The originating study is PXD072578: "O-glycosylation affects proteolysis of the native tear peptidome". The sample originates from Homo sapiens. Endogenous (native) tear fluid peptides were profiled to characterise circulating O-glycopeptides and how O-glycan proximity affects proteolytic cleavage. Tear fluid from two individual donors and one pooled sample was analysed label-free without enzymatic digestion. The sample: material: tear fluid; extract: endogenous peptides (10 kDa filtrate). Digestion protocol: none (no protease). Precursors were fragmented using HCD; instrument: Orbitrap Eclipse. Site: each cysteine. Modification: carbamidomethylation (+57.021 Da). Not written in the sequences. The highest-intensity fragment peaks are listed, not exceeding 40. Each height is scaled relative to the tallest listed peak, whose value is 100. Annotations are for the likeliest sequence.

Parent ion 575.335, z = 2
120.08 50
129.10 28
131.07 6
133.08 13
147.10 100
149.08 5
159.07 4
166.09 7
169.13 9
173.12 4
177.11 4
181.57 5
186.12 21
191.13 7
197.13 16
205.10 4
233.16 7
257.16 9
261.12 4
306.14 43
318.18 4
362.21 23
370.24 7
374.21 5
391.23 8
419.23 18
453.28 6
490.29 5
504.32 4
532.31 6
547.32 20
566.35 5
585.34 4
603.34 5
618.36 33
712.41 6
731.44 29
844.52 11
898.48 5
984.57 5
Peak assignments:
immonium F	120.08
b2	159.07
y1	166.09
PV-28 internal	169.13
GK internal	186.12
PV internal	197.13
AGK internal	257.16
b3	306.14
GFL internal	318.18
y3	362.21
LAGK internal	370.24
a4	391.23
b4	419.23
a5	504.32
b5	532.31
y5	547.32
b6-18	585.34
b6	603.34
y6	618.36
y7	731.44
y8	844.52
b10	984.57
Suggested sequence: TGFLLAGKPVF
Estimated probability: 99%
PTMs: none | Calculated mass: 1148.6594 Da | Share of listed intensity explained: 61% | Bonds covered: 7 of 10 | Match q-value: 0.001 | Protein match: Secretoglobin family 1D member 1 (SCGB1D1, O95968) | Taxon: Homo sapiens | Observed mass: 1148.655 Da